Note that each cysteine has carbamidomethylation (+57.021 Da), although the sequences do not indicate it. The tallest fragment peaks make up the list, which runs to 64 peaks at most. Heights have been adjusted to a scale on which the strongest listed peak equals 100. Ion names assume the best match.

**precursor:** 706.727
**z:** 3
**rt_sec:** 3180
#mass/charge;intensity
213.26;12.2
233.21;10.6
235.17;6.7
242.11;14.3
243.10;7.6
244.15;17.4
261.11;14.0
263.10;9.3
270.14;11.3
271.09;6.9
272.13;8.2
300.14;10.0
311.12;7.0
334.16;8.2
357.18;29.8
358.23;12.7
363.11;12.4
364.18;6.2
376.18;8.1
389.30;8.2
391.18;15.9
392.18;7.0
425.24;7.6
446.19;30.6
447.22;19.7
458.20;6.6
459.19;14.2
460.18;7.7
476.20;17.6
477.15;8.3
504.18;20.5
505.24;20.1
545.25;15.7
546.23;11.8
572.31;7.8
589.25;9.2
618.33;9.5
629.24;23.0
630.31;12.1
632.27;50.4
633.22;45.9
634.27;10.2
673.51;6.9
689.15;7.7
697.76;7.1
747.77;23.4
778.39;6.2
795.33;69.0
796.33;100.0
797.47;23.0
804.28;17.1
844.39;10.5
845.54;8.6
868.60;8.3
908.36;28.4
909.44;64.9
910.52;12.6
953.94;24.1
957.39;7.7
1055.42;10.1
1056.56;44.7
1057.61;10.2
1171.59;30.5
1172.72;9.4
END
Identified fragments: 272.13 = y2+ +PR | 629.24 = y5+ +PFL | 844.39 = y7+ +SK | 957.39 = y8+ +I | 618.33 = y10++ +DY | 747.77 = y13++ +GSN | 804.28 = y14++ +L | 868.60 = y15++ +E | 953.94 = y17++ +GL | 213.26 = b2+ +VL | 270.14 = b3+ +G | 572.31 = b11-H2O++ | 242.11 = a3+ | 630.31 = y5+ 13C
Assignment: VLGLELGSNDYISKPFLPR
Match probability: 0.99
Not ruled out: none found
Mods: none
Formula: C98H156N24O28
Monoisotopic mass: 2117.1521 Da
Share of listed intensity explained: 17%
Source protein: Transcriptional regulatory protein CssR (cssR, O32192)
Organism: Bacillus subtilis
Precursor neutral mass: 2117.159 Da

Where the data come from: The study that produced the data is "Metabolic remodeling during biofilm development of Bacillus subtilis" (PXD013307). Sample: Bacillus subtilis subsp. subtilis NCIB 3610 = ATCC 6051 = DSM 10. The sample: strain: NCIB 3610; material: pellicle biofilm cells; time: 32 h. Protease for the digest: trypsin. How were the ions fragmented? By HCD. The fragment scans are low resolution (about ±0.5 m/z).